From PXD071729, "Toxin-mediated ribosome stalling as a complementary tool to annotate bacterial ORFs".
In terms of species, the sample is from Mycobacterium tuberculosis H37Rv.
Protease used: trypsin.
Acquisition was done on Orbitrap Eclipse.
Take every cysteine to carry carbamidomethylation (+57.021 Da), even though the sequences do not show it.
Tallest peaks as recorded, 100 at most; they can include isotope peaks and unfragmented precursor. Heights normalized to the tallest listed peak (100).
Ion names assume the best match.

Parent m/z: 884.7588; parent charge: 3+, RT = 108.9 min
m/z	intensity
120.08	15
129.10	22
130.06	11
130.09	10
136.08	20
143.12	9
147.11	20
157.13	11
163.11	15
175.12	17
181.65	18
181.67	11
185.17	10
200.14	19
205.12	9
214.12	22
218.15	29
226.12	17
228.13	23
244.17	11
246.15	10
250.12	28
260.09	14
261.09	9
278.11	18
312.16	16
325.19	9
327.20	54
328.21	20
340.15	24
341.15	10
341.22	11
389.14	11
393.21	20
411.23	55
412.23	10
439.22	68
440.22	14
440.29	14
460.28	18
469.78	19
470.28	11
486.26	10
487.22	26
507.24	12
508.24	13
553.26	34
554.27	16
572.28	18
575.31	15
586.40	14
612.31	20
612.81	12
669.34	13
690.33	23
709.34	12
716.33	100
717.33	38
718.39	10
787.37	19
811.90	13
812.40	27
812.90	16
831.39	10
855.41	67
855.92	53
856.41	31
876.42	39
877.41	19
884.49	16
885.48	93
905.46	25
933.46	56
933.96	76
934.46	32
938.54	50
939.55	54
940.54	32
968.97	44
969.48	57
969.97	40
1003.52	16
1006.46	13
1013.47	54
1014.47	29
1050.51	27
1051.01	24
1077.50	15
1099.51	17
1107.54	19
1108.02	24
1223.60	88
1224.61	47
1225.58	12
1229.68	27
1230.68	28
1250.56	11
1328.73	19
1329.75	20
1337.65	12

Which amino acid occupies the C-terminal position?
The residue is lysine (K).

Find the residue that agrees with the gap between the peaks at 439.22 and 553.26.
A difference of 114.04 is observed; it matches asparagine (N), residue mass 114.04.

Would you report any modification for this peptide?
Yes: cyclisation to pyroglutamate on the N-terminus.

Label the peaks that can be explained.
* 147.11 = y1
* 218.15 = y2
* 460.28 = y4
* 575.31 = y5
* 690.33 = y6
* 876.42 = y7
* 1013.47 = y8
* 507.24 = y8^2+
* 1223.60 = y10
* 612.31 = y10^2+
* 1337.65 = y11
* 669.34 = y11^2+
* 811.90 = y14^2+
* 855.41 = y15^2+
* 933.46 = y17^2+
* 968.97 = y18^2+
* 1050.51 = y19^2+
* 1107.54 = y20^2+
* 340.15 = b3
* 439.22 = b4
* 553.26 = b5
* 716.33 = b6
* 787.37 = b7
* 129.10 = y1-18
* 130.09 = y1-17
* 200.14 = y2-18
* 312.16 = a3
* 411.23 = a4
* 214.12 = int(VN)
* 228.13 = int(LN)
* 250.12 = int(NY-28)
* 260.09 = int(SGD)
* 278.11 = int(NY)
* 327.20 = int(LVN)
* 136.08 = immonium Y
* 328.21 = int(LVN) isotope
* 412.23 = a4 isotope
* 440.22 = b4 isotope
* 554.27 = b5 isotope
* 612.81 = y10^2+ isotope
* 717.33 = b6 isotope
* 855.92 = y15^2+ isotope
* 856.41 = y15^2+ 2nd isotope
* 933.96 = y17^2+ isotope
* 934.46 = y17^2+ 2nd isotope
* 969.48 = y18^2+ isotope
* 969.97 = y18^2+ 2nd isotope
* 1014.47 = y8 isotope
* 1224.61 = y10 isotope

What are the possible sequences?
(-17.03)-QDLVNYAGVSGDLNPIHWDDEIAK
Certainty: 0.99

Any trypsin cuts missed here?
No missed cleavages.

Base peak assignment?
Ion: b6. m/z: 716.33. Corresponds to the first 6 residues (QDLVNY), charge 1+.

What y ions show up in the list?
y1, y2, y4, y5, y6, y7, y8, y10, y11, y14, y15, y17, y18, y19 and y20.